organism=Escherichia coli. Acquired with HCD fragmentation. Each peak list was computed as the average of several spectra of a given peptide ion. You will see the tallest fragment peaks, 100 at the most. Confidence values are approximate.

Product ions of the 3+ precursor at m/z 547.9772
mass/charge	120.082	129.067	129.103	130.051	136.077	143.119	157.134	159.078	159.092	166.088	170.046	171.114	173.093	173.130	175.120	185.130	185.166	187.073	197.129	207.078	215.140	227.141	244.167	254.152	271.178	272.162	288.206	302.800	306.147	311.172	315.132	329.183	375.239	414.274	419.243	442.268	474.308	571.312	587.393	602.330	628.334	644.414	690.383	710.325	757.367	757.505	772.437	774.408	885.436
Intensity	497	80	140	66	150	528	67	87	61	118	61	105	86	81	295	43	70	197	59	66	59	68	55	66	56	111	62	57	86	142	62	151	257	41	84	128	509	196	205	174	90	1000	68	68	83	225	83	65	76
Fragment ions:
y6: 644.414
a1: 143.119
y4: 474.308
y1: 175.120
y3: 375.239
y7: 757.505
y5: 587.393
internal-EG: 187.073
b5: 571.312
b3: 329.183
b3-H2O: 311.172
b4: 442.268
b2: 272.162
b1: 171.114
b6: 628.334
internal-TG: 159.078
b8: 885.436
b2-H2O: 254.152
internal-GEQ: 315.132
y2: 288.206
y2-NH3: 271.178
a2: 244.167
a4: 414.274
Peptide: (cam)-LTGLEGEQLGIVSLR, confident
PTMs: carbamidomethylation on the N-terminus | Formula: C71H124N20O24 | Explained intensity: 65% | Protein: Translation initiation factor IF-3 (infC, P0A707) | Protein positions: 26-40 | Organism: Escherichia coli | Residues the ladder does not order: E7-Q8